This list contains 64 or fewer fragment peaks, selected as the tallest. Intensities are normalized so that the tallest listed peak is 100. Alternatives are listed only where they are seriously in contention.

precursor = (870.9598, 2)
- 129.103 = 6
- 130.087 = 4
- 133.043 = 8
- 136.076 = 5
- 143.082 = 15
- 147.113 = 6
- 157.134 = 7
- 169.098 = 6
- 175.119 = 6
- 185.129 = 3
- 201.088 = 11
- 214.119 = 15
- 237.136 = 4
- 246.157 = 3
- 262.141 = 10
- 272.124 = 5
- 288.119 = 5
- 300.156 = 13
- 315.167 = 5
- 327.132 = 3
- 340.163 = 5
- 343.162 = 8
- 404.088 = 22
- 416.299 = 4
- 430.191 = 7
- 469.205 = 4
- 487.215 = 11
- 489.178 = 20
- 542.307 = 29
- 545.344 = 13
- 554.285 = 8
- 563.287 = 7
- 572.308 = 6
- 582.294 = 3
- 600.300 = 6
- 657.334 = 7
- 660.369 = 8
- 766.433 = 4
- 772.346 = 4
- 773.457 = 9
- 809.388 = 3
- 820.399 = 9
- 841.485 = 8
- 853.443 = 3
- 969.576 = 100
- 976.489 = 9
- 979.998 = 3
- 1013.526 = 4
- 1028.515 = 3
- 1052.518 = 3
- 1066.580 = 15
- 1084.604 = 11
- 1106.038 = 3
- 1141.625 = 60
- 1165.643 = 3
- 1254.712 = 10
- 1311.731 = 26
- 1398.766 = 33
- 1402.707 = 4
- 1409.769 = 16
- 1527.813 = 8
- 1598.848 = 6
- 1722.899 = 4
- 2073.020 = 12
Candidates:
  AAAESGIGDPVLDELRK, almost certain
Modifications: none | Theoretical neutral mass: 1739.9054 Da | Mass error: -0.2 ppm | Backbone bonds with an ion: 13 of 16 | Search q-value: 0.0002 | Protein match: Universal stress protein (SRIMR7_28480, A0ABY3Z7H1) | Protein positions: 49-65 | Species: Streptomyces rimosus | Residues whose order the peaks leave open: P10-V11, L15-R16
Fragment matches:
y1-H2O	129.103
y1-NH3	130.087
b2	143.082
y1	147.113
int(AE)	201.088
b3	214.119
int(AAE)	272.124
int(AES)	288.119
a4	315.167
b4	343.162
y3	416.299
b5	430.191
b6-H2O	469.205
b6	487.215
y4	545.344
int(PVLDE)	554.285
a7	572.308
b7-H2O	582.294
b7	600.300
y5	660.369
b9	772.346
y6	773.457
y8	969.576
y9	1084.604
y10	1141.625
y11	1254.712
y12	1311.731
y13	1398.766
y14	1527.813
y15	1598.848

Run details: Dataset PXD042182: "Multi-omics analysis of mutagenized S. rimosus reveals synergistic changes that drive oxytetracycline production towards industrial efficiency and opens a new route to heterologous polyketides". Organism: Streptomyces rimosus subsp. rimosus. Sample conditions: material: cells. Proteolytic enzyme: trypsin. Note that the instrument was Q Exactive HF. Fragments with a clear isotope pattern were recalculated as singly charged ions.